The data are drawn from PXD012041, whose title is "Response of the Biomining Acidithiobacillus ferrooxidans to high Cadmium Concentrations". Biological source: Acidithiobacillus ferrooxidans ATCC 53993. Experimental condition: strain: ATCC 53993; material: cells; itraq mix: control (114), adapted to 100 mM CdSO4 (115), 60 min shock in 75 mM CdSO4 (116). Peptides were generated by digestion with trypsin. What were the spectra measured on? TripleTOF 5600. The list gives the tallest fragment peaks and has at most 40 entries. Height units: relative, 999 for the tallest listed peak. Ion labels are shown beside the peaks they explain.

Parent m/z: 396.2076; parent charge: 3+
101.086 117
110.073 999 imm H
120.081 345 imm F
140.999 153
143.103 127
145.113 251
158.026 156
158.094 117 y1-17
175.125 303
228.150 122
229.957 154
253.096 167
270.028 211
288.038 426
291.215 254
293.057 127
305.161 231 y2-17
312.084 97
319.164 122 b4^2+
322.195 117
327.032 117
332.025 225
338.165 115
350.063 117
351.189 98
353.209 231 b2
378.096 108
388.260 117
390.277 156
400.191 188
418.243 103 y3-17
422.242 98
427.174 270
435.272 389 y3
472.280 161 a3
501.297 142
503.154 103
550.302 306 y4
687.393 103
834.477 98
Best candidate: [+144.1021]-HAFHDIFR
Chance of being right: 0.90
Other candidates: none in contention
Monoisotopic mass: 1185.6165 Da
Share of listed intensity explained: 38%
Bond coverage: 3 of 7
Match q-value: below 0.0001
Measured neutral mass: 1185.601 Da
Order not fixed by the main ion series: H1-A2, F3-H4, I6-R8